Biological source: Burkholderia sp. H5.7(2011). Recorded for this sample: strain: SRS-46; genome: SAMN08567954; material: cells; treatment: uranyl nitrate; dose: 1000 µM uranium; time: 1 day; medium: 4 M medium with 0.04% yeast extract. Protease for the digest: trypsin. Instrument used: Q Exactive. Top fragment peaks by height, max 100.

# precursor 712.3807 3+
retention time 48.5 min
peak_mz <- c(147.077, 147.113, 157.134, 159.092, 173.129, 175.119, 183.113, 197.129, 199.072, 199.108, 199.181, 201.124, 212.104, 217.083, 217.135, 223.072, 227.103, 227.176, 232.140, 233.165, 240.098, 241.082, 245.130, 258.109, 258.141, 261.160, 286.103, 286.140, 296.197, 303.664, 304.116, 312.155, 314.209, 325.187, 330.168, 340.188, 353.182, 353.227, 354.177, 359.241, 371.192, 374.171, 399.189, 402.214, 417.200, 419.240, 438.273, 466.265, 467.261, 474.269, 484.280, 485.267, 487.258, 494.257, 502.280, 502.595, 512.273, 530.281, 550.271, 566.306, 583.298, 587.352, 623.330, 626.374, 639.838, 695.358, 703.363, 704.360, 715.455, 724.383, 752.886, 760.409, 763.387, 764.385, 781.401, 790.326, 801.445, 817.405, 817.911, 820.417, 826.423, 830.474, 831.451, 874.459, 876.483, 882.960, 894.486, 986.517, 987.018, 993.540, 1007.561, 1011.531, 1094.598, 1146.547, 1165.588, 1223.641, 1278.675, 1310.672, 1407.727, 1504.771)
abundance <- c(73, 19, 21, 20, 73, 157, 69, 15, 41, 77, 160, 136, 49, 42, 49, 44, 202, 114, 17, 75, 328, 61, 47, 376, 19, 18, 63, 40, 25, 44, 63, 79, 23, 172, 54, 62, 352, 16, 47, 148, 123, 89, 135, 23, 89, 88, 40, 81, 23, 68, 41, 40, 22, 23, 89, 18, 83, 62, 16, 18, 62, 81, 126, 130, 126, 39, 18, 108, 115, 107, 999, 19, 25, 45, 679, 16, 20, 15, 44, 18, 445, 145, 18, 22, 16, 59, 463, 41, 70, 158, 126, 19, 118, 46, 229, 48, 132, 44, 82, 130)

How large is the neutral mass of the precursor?
The value is 2134.120 Da, the product of (m/z − 1.00728) and 3.

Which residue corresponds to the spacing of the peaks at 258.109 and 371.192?
The interval measures 113.083 and matches leucine or isoleucine (L/I), residue mass 113.084.

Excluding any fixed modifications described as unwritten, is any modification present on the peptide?
Yes. To be listed: carbamidomethylation on D9.

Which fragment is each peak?
175.119	y1
199.108	PE-CO internal
199.181	II-CO internal
217.135	FP-CO internal
227.103	PE internal
227.176	II internal
233.165	IF-CO internal
240.098	b2-H2O
241.082	b2-NH3
245.130	FP internal
258.109	b2
261.160	IF internal
286.140	ID[Carbamidomethyl] internal
340.188	PEI internal
353.182	b3-H2O
359.241	y3
371.192	b3
374.171	FPE internal
466.265	b4-H2O
474.269	y4
484.280	b4
487.258	IFPE internal
583.298	y9++
587.352	y5
639.838	y10++
695.358	y11-H2O++
704.360	y11++
715.455	y6
752.886	y12++
790.326	PEID[Carbamidomethyl]YD internal
817.911	y13-NH3++
826.423	y13++
830.474	y7
874.459	y14-NH3++
882.960	y14++
993.540	y8
1165.588	y9
1278.675	y10
1407.727	y11
1504.771	y12

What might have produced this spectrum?
EQIIFPEID[Carbamidomethyl]YDKIDALR
Assignment confidence: 90%

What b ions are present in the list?
b2, b3 and b4.

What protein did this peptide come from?
Large ribosomal subunit protein uL5 (rplE, A0A118N580, Burkholderia ubonensis), residues 134 to 150; it is shared, with other genes numbering 1.